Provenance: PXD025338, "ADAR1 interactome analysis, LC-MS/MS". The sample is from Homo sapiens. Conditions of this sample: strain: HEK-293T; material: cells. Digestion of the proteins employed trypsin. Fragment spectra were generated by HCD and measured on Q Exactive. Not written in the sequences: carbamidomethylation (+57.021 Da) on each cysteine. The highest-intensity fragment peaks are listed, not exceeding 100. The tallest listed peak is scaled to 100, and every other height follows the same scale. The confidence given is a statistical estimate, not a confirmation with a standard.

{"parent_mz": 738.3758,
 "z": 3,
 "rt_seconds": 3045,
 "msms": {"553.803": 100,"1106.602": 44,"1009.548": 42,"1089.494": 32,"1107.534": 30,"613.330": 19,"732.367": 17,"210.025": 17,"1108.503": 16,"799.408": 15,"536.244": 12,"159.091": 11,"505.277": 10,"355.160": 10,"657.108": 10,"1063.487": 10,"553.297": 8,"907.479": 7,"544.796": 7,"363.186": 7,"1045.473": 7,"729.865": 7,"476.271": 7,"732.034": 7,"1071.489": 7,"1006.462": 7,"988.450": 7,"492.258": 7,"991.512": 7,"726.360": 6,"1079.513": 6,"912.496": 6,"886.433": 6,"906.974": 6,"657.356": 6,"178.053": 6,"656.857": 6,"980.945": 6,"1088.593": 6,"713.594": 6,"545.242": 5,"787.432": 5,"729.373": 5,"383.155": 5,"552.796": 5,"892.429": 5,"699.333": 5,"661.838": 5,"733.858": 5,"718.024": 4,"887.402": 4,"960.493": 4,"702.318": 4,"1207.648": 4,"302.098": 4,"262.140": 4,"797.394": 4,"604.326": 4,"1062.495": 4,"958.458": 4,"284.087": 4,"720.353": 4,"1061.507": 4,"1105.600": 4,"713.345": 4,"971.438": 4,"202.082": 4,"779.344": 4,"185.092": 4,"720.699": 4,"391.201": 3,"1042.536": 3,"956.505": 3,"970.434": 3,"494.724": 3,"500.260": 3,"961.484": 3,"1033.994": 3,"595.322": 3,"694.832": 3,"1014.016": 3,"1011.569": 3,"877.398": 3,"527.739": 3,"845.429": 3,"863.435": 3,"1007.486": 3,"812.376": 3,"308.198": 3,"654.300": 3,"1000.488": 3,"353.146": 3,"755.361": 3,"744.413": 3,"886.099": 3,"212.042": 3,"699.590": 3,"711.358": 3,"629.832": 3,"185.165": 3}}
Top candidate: Q(deam)GDVYRQGTTPPIWHLTDK (95%)
Chemical formula: C99H149N27O31
Matched intensity: 54%
Bonds covered: 14 of 18
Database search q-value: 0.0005
Protein: Double-stranded RNA-specific adenosine deaminase (ADAR, P55265)
Species: Homo sapiens
Observed mass: 2212.106 Da
Stretches of unproven order: Y5-T9
Explained peaks:
553.80: y(9)^2
1106.60: y(9)
1009.55: y(8)
1089.49: b(10)-H2O
613.33: y(5)
732.37: precursor-H2O^3
799.41: y(6)
159.09: immonium W
505.28: y(8)^2
907.48: y(15)^2 13C
544.80: y(9)-H2O^2
363.19: y(3)
476.27: y(4)
1006.46: b(9)
988.45: b(9)-H2O
912.50: y(7)
906.97: y(15)^2
1088.59: y(9)-H2O
383.16: b(4)-H2O
699.33: b(13)-NH3^2
887.40: b(8)-H2O
702.32: b(6)-H2O
1207.65: y(10)
302.10: b(3)
262.14: y(2)
604.33: y(10)^2
284.09: b(3)-H2O
391.20: y(6)-H2O^2
1042.54: y(18)^2
956.51: y(16)^2
494.72: b(9)-H2O^2
1033.99: b(18)^2
595.32: y(5)-H2O
1014.02: y(17)^2
308.20: PPI internal
744.41: PPIWHL internal